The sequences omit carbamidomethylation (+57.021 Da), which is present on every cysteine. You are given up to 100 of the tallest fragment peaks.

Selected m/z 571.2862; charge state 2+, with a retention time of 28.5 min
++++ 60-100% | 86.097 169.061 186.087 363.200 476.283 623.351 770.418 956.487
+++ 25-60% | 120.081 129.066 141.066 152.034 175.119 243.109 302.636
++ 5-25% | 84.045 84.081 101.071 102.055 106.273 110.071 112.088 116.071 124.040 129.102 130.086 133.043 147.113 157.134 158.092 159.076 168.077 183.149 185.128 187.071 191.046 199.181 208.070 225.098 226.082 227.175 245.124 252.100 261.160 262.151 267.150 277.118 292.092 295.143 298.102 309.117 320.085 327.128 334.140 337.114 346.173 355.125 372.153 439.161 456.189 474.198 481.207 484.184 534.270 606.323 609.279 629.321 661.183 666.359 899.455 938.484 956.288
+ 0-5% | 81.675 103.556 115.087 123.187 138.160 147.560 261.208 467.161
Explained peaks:
- y1 +R, 175.119
- y2 +S, 262.151
- y3 +T, 363.200
- y4 +I, 476.283
- y5 +F, 623.351
- y6 +F, 770.418
- y7 +E, 899.455
- y8 +G, 956.487
- b2 +GQ, 186.087
- b3 +G, 243.109
- b4 +E, 372.153
- y2-17, 245.124
- y3-17, 346.173
- y5-17, 606.323
- y8-18, 938.484
- b2-18, 168.077
- b2-17, 169.061
- b3-18, 225.098
- b3-17, 226.082
- b4-17, 355.125
- a2, 158.092
- int(GE-28), 159.076
- int(GE), 187.071
- int(FI), 261.160
- int(FF-28), 267.150
- int(EF), 277.118
- int(FF), 295.143
- int(GEF), 334.140
- int(GEFF), 481.207
- Imm-E-18, 84.045
- Imm-L/I, 86.097
- Imm-Q, 101.071
- Imm-E, 102.055
- Imm-R-17, 112.088
- Imm-F, 120.081
Best hit: GQGEFFITSR, very strong
Modified residues: none
Elemental formula: C51H76N14O16
Monoisotopic mass: 1140.5564 Da
Mass error: +1.3 ppm
Cleavages seen: 8 of 9
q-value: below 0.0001
Taxon: Echinococcus multilocularis
Observed mass: 1140.558 Da
Residues whose order the peaks leave open: G1-Q2

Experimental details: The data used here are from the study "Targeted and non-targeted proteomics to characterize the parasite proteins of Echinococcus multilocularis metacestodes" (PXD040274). The sample was prepared from Echinococcus multilocularis. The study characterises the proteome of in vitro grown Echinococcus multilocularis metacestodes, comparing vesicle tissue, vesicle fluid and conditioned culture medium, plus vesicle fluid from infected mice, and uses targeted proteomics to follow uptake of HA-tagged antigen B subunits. Recorded for this sample: material: metacestode vesicle tissue; method: nanoLC C18, Q Exactive, data-dependent label-free. The enzyme used for digestion was trypsin. Fragmentation mode: HCD.